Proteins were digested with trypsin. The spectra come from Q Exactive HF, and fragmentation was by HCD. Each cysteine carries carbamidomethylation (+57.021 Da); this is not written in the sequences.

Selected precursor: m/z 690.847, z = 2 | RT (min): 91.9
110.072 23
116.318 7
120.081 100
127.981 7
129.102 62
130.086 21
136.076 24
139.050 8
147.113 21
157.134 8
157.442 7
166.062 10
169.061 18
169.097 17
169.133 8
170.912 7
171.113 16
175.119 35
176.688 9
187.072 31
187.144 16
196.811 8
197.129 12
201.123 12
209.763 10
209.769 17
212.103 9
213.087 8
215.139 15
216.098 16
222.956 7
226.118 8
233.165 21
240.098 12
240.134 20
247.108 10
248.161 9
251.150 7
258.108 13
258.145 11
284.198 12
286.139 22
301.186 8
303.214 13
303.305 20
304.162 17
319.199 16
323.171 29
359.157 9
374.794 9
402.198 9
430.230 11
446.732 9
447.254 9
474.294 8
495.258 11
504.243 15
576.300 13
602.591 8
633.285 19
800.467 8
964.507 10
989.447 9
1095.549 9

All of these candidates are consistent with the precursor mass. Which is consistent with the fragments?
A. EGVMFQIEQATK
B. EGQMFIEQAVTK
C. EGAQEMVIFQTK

Answer: A
The number of matched b and y ions is 9 for A, 3 for B and 4 for C.

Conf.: secure, 99%
Peak labels: 147.113 -> y1 | 248.161 -> y2 | 319.199 -> y3 | 447.254 -> y4 | 576.300 -> y5 | 964.507 -> y8 | 1095.549 -> y9 | 187.072 -> b2 | 286.139 -> b3 | 129.102 -> y1-H2O | 130.086 -> y1-NH3 | 301.186 -> y3-H2O | 430.230 -> y4-NH3 | 169.061 -> b2-H2O | 258.145 -> a3 | 120.081 -> imm(F)